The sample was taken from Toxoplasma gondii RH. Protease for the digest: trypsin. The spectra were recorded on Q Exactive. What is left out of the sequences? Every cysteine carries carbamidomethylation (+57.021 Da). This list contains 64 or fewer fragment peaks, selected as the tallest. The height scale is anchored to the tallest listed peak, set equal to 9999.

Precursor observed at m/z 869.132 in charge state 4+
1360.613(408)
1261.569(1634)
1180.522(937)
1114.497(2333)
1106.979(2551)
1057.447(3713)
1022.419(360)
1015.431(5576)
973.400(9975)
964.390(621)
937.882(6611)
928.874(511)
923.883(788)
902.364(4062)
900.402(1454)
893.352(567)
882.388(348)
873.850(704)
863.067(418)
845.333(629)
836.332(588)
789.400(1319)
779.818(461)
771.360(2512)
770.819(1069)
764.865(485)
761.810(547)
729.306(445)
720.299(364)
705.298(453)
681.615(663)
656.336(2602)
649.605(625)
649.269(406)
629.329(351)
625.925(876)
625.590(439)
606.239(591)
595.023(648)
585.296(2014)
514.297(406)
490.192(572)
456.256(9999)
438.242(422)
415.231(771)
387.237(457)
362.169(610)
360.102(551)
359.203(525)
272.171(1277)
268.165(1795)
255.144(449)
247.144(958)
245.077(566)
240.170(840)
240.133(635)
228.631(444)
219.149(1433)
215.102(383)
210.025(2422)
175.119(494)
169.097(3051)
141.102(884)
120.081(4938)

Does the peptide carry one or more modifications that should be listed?
Yes. To be listed: cyclisation to pyroglutamate on the N-terminus.

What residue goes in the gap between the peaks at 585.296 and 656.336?
Difference 71.040, in line with alanine (A) (residue mass 71.037).

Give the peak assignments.
Imm-F 120.08, int AP-CO 141.10, int AP 169.10, y1 175.12, int VD 215.10, int VF-CO 219.15, y4 2+ 228.63, int AAP 240.13, int DE 245.08, int VF 247.14, y2-NH3 255.14, int PAV 268.17, y2 272.17, y3 359.20, int DED 360.10, int FVD 362.17, int PAVF 415.23, y4-H2O 438.24, y4 456.26, b5 490.19, int PAVFV 514.30, y5 585.30, b19 3+ 625.59, b19 3+ isotope 625.93, int PAVFVD 629.33, b20 3+ 649.27, b20 3+ isotope 649.61, y6 656.34, b21 3+ 681.62, b22 3+ 705.30, b7 720.30, b14 2+ 729.31, y14 2+ 764.87, b15-H2O 2+ 770.82, y7 771.36, b15 2+ 779.82, b16-H2O 2+ 836.33, b17 2+ 873.85, y8-H2O 882.39, b18-H2O 2+ 893.35, y8 900.40, b18 2+ 902.36, b19-H2O 2+ 928.87, b19 2+ 937.88, b20-H2O 2+ 964.39, b20 2+ 973.40, y9 1015.43, b22 2+ 1057.45, b23 2+ 1106.98, y10 1114.50, b24 2+ 1180.52, y11 1261.57

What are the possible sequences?
1) [-17.0265]-QGTGYMVGHHTMSSTMGGAAPAVFVDEDAEPSPR (99%)

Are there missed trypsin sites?
Count: 0.

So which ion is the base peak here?
The signal at m/z 456.256 corresponds to y4, namely the last 4 residues (PSPR), charge 1+.